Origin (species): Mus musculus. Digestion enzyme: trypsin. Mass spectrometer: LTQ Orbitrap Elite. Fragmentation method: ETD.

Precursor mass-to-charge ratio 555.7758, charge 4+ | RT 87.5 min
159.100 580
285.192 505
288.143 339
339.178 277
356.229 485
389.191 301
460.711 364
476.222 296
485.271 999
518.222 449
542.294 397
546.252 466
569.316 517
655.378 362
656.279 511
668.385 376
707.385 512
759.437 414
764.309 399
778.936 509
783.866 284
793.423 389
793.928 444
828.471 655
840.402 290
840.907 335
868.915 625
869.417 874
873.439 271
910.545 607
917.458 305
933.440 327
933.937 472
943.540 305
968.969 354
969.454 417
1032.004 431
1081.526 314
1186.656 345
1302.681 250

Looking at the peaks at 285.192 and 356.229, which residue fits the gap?
The spacing of 71.037 matches alanine (A), whose residue mass is 71.037.

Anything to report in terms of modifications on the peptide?
Yes. To report: carbamidomethylation on C15.

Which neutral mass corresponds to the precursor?
2219.074 Da, where the mass equals 4 times (m/z − 1.00728).

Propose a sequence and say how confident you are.
IPGAEGLRVEFDRQC[+57.0215]STER (99%)

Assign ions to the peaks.
* 485.271 = c5
* 869.417 = z14^2+ isotope
* 868.915 = z14^2+
* 910.545 = c9
* 159.100 = z1
* 656.279 = z10^2+
* 285.192 = c3
* 356.229 = c4
* 933.937 = z15^2+ isotope
* 518.222 = z8^2+
* 793.928 = c14^2+ isotope
* 1032.004 = c18^2+
* 764.309 = z6
* 542.294 = c6
* 793.423 = c14^2+
* 460.711 = z7^2+
* 655.378 = c7
* 1186.656 = c11
* 288.143 = z2
* 840.907 = z13^2+ isotope
* 933.440 = z15^2+
* 389.191 = z3
* 476.222 = z4
* 840.402 = z13^2+
* 783.866 = z12^2+
* 873.439 = c15^2+

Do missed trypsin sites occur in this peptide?
2 in total, after R8 and R13.